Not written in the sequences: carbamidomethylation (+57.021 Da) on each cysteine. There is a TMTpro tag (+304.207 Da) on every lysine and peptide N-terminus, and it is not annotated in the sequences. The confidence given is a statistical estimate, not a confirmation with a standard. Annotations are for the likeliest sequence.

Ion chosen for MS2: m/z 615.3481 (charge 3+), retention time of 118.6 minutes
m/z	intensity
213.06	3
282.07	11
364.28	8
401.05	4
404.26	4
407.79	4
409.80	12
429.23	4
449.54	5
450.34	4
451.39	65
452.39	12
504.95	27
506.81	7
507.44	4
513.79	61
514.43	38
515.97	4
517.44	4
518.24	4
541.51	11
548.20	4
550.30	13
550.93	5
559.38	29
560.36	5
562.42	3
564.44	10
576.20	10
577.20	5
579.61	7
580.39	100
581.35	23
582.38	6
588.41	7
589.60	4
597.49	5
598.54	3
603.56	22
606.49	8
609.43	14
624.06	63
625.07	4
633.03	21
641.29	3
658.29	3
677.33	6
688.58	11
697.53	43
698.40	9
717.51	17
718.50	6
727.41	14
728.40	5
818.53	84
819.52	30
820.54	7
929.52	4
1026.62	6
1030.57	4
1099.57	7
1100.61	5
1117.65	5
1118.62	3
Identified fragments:
- y3(2+), 364.28
- b1, 404.26
- y4(2+), 407.79
- b5(2+), 409.80
- y1, 451.39
- y1 iso1, 452.39
- y6-H2O(2+), 504.95
- b7-H2O(2+), 506.81
- y6(2+), 513.79
- b7(2+), 515.97
- b2, 517.44
- b8-H2O(2+), 550.30
- b8(2+), 559.38
- y2-H2O, 562.42
- y7(2+), 564.44
- y2, 580.39
- y2 iso1, 581.35
- b3, 588.41
- precursor-H2O(3+), 609.43
- b9-H2O(2+), 624.06
- b9(2+), 633.03
- b10-H2O(2+), 688.58
- b10(2+), 697.53
- b4, 717.51
- b4 iso1, 718.50
- y3, 727.41
- y3 iso1, 728.40
- b5, 818.53
- b5 iso1, 819.52
- y5, 929.52
- y6, 1026.62
- b7, 1030.57
- b8, 1117.65
- b8 iso1, 1118.62
Peptide: VLAETPDSFEK (0.99)
Modified residues: only the fixed ones
Theoretical neutral mass: 1843.0224 Da
Error: +0.0 ppm
Bond coverage: 10 of 10
Protein's organism: Homo sapiens
Measured neutral mass: 1843.022 Da

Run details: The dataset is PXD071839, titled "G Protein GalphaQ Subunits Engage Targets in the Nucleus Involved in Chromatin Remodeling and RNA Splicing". This one is from Homo sapiens. The sample: strain: HEK293A; material: cells; extract: streptavidin pulldown of biotinylated proteins; multiplexed conditions: Galphaq(Q209L)-TurboID, Galphaq(wild type)-TurboID, TurboID-CaaX control. Proteolysis: trypsin. Acquisition: CID on Orbitrap Fusion. The fragment scans are low resolution (about ±0.5 m/z).